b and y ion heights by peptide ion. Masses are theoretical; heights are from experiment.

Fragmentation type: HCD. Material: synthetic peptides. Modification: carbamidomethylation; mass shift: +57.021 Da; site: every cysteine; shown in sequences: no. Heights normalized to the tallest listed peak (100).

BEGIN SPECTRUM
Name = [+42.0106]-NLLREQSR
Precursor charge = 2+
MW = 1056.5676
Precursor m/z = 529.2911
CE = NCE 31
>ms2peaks
883.4632; 35 [b7]
796.4312; 25 [b6]
668.3726; 40 [b5]
539.3300; 20 [b4]
519.2521; 62 [y4]
451.2643; 24 [y7++]
394.7223; 11 [y6++]
390.2096; 44 [y3]
383.2289; 19 [b3]
270.1448; 100 [b2]
262.1510; 17 [y2]
175.1190; 60 [y1]
END SPECTRUM

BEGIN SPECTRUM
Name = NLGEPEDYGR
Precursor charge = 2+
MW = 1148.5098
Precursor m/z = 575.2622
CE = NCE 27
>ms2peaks
922.3901; 78 [y8]
865.3687; 8 [y7]
736.3260; 100 [y6]
639.2733; 2 [y5]
518.2407; 3 [y9++]
510.2307; 3 [y4]
414.1983; 19 [b4]
395.2037; 8 [y3]
368.6667; 13 [y6++]
285.1557; 15 [b3]
232.1404; 2 [y2]
228.1343; 55 [b2]
END SPECTRUM

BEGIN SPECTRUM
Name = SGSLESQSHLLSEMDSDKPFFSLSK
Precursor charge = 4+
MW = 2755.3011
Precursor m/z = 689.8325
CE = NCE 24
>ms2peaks
1034.5065; 6 [y18++]
990.9904; 2 [y17++]
922.4609; 8 [y16++]
890.4303; 18 [y24+++]
871.4232; 45 [y23+++]
865.9189; 5 [y15++]
842.4125; 51 [y22+++]
825.4505; 7 [y7]
809.3769; 12 [y14++]
804.7178; 100 [y21+++]
765.8609; 2 [y13++]
761.7036; 60 [y20+++]
732.6929; 5 [y19+++]
701.3396; 6 [y12++]
689.3101; 29 [b7]
613.8042; 2 [b12++]
578.3058; 9 [y10++]
477.2764; 4 [y8++]
474.2195; 4 [b5]
457.2041; 2 [b9++]
345.1768; 5 [b4]
234.1448; 4 [y2]
232.0928; 21 [b3]
147.1128; 4 [y1]
145.0608; 20 [b2]
END SPECTRUM

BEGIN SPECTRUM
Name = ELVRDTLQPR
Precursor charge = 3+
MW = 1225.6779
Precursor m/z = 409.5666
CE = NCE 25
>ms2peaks
827.4622; 3 [b7]
729.3890; 3 [y6]
714.3781; 5 [b6]
614.3621; 2 [y5]
549.3250; 12 [y9++]
513.3143; 34 [y4]
492.7829; 67 [y8++]
443.2487; 43 [y7++]
400.2303; 100 [y3]
365.1981; 2 [y6++]
272.1717; 100 [y2]
257.1608; 3 [y4++]
243.1339; 2 [b2]
200.6188; 1 [y3++]
175.1190; 19 [y1]
136.5895; 6 [y2++]
END SPECTRUM

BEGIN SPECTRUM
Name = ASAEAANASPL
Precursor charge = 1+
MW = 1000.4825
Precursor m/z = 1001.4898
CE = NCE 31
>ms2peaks
773.3424; 29 [b9]
686.3104; 71 [b8]
615.2733; 36 [b7]
501.2303; 35 [b6]
430.1932; 43 [b5]
359.1561; 35 [b4]
316.1867; 14 [y3]
229.1547; 100 [y2]
END SPECTRUM

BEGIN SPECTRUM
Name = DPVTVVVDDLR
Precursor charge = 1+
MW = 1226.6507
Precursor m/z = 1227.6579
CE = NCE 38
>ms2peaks
1112.6310; 47 [y10]
916.5098; 2 [y8]
825.4352; 1 [b8]
815.4622; 3 [y7]
716.3937; 2 [y6]
710.4083; 1 [b7]
617.3253; 2 [y5]
611.3399; 5 [b6]
518.2569; 3 [y4]
512.2715; 6 [b5]
413.2031; 14 [b4]
403.2299; 25 [y3]
312.1554; 8 [b3]
288.2030; 100 [y2]
213.0870; 6 [b2]
175.1190; 28 [y1]
END SPECTRUM

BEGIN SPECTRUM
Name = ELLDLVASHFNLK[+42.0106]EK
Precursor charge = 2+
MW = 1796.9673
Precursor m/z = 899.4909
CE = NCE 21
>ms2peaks
1651.8690; 7 [b14]
1522.8264; 17 [b13]
1442.7638; 13 [y12]
1352.7208; 17 [b12]
1327.7368; 5 [y11]
1239.6368; 5 [b11]
1214.6528; 42 [y10]
1125.5939; 12 [b10]
1115.5844; 100 [y9]
1044.5472; 58 [y8]
978.5255; 7 [b9]
957.5153; 39 [y7]
841.4666; 15 [b8]
826.4381; 14 [b14++]
820.4564; 35 [y6]
778.4276; 32 [y13++]
761.9169; 5 [b13++]
754.4345; 25 [b7]
721.8856; 26 [y12++]
683.3974; 36 [b6]
673.3879; 15 [y5]
664.3721; 47 [y11++]
584.3290; 42 [b5]
559.3450; 5 [y4]
471.2449; 16 [b4]
446.2609; 21 [y3]
356.2180; 6 [b3]
276.1554; 25 [y2]
243.1339; 12 [b2]
147.1128; 15 [y1]
END SPECTRUM

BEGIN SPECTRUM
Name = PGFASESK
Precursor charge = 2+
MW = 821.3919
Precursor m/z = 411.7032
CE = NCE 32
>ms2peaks
725.3464; 100 [y7]
668.3250; 32 [y6]
521.2566; 25 [y5]
450.2195; 24 [y4]
373.1870; 5 [b4]
363.1874; 5 [y3]
302.1499; 14 [b3]
234.1448; 46 [y2]
155.0815; 43 [b2]
147.1128; 33 [y1]
END SPECTRUM